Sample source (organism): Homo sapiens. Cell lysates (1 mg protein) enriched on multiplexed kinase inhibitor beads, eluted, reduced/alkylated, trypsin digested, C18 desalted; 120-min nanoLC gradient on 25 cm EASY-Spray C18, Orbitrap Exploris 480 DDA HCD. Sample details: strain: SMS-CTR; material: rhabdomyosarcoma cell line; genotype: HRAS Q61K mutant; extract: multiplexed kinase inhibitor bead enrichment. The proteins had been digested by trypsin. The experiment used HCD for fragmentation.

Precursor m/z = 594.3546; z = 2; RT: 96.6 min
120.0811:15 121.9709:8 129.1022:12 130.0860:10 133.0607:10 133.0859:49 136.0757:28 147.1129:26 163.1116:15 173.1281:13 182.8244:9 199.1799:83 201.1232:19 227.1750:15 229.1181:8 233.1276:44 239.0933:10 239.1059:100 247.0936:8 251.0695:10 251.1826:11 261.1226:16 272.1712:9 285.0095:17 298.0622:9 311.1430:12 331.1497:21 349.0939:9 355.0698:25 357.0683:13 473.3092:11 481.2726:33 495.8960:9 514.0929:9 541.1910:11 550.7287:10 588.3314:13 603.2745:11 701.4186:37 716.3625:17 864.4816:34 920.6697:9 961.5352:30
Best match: LIPYLDNLVK (very strong)
Modified residues: none
Chemical formula: C57H94N12O15
Calculated monoisotopic mass: 1186.6962 Da
Mass error: -1.3 ppm
Matched intensity: 41%
Protein: Importin-5 (IPO5, O00410)
Protein positions: 478-487
Observed mass: 1186.695 Da
Specificity: one end was not made by the enzyme
Interpreted peaks: 129.1022 y1-H2O; 130.0860 y1-NH3; 136.0757 imm Y; 147.1129 y1; 199.1799 a2; 227.1750 b2; 473.3092 y4; 481.2726 y8(2+); 588.3314 y5; 603.2745 internal-PYLDN; 701.4186 y6; 716.3625 internal-PYLDNL; 864.4816 y7; 961.5352 y8